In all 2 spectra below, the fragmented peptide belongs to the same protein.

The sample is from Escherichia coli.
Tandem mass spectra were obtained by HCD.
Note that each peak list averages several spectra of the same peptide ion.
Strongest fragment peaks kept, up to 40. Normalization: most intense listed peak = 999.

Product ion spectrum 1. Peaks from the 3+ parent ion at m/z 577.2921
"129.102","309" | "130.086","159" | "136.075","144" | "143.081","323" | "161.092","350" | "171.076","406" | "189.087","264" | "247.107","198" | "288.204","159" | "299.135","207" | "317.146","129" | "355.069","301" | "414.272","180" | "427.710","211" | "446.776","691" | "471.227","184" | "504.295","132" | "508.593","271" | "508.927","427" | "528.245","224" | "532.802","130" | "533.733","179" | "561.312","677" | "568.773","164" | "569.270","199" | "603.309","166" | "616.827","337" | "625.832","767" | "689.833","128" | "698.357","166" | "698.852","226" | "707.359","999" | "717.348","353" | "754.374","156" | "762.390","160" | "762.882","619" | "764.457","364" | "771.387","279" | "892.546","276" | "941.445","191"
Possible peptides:
1) STQYEGGN[Deamidated]KGHRPAVK (confident)
Assigned peaks:
y1-H2O: 129.102
y1-NH3: 130.086
imm. Y: 136.075
a2: 161.092
b2-H2O: 171.076
b2: 189.087
b3-H2O: 299.135
b3: 317.146
y4: 414.272
y8^2: 446.776
y9^2: 504.295
y10^2: 532.802
y11^2: 561.312
y12-H2O^2: 616.827
y12^2: 625.832
y13-H2O^2: 698.357
y13-NH3^2: 698.852
y13^2: 707.359
y14-H2O^2: 762.390
y14-NH3^2: 762.882
y7: 764.457
y14^2: 771.387
y8: 892.546

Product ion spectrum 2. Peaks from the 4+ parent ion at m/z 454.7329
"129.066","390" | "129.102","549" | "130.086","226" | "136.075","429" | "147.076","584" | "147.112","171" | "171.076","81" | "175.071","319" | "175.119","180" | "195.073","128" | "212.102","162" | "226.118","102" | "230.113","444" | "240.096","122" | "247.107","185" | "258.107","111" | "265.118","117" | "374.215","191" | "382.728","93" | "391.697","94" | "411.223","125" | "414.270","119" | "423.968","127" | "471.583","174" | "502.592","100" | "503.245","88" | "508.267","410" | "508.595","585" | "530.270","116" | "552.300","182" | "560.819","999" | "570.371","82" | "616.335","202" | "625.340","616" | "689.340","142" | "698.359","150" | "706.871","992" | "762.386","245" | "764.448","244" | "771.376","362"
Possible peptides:
1) SSTQYEGGNKGHRPAVK (confident)
Assigned peaks:
y1-H2O: 129.102
y1-NH3: 130.086
imm. Y: 136.075
a2: 147.076
y1: 147.112
b2: 175.071
internal-TQ-H2O: 212.102
internal-TQ: 230.113
b3-H2O: 258.107
y11^3: 374.215
y7^2: 382.728
y4: 414.270
y13^3: 471.583
y11-NH3^2: 552.300
y11^2: 560.819
y5: 570.371
y12-H2O^2: 616.335
y12^2: 625.340
y13-NH3^2: 698.359
y13^2: 706.871
y14-NH3^2: 762.386
y7: 764.448

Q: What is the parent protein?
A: Glutamine synthetase (glnA, P0A9C5).

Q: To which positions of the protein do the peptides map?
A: SSTQYEGGNKGHRPAVK (161-177), STQYEGGNKGHRPAVK (162-177).

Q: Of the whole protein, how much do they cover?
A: Coverage 4% (17/469 residues).